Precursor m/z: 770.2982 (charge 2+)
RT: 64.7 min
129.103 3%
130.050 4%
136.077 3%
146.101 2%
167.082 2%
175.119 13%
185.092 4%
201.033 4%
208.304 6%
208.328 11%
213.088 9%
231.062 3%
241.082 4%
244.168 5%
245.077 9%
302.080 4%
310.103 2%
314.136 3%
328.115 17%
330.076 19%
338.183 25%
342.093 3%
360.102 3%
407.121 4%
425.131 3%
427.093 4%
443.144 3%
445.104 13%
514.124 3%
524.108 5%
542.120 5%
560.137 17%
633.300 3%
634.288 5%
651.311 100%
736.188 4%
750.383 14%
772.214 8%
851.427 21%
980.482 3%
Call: C[Pyro-carbamidomethyl]GEDDETVPSEYR, leaning, 75%
Annotated peaks: 175.119 y1, 338.183 y2, 651.311 y5, 750.383 y6, 851.427 y7, 201.033 b2, 330.076 b3, 445.104 b4, 560.137 b5, 633.300 y5-H2O, 634.288 y5-NH3, 427.093 b4-H2O, 542.120 b5-H2O, 772.214 b7-H2O, 302.080 a3, 167.082 internal-PS-H2O, 185.092 internal-PS, 231.062 internal-DD, 245.077 internal-ED, 314.136 internal-PSE, 342.093 internal-EDD-H2O, 360.102 internal-EDD, 136.077 Imm-Y

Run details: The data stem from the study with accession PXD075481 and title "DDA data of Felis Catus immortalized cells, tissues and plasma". The sample analysed here came from Felis catus. For digestion, trypsin was used. Spectra from Q Exactive HF, fragmentation method HCD.